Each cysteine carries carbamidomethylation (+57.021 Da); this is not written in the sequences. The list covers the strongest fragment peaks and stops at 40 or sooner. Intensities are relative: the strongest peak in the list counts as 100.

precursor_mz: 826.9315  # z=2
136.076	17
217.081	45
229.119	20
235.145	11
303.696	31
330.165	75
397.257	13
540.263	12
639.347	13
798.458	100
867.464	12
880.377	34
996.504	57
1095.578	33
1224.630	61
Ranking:
- TDLVEVELDNGAHLK 99%
Chemical formula: C71H117N19O26
Bonds covered: 8 of 14
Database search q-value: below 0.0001
Precursor neutral mass: 1651.848 Da
Order not fixed by the main ion series: T1-D2, L8-D9, N10-A12, H13-K15
Ions assigned: 217.081 [b2] | 229.119 [int(DL)] | 330.165 [b3] | 397.257 [y3] | 540.263 [b5-H2O] | 639.347 [y6] | 867.464 [y8] | 996.504 [y9] | 1095.578 [y10] | 1224.630 [y11]

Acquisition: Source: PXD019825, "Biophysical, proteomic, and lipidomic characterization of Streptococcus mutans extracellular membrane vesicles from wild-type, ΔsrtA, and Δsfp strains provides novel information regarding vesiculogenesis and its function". Source species: Streptococcus mutans serotype C. Sample details: material: cytoplasmic membrane; medium: Terleckyj defined medium; genotype: sfp deletion. The peptides come from proteins digested with trypsin. MS used: Q Exactive HF.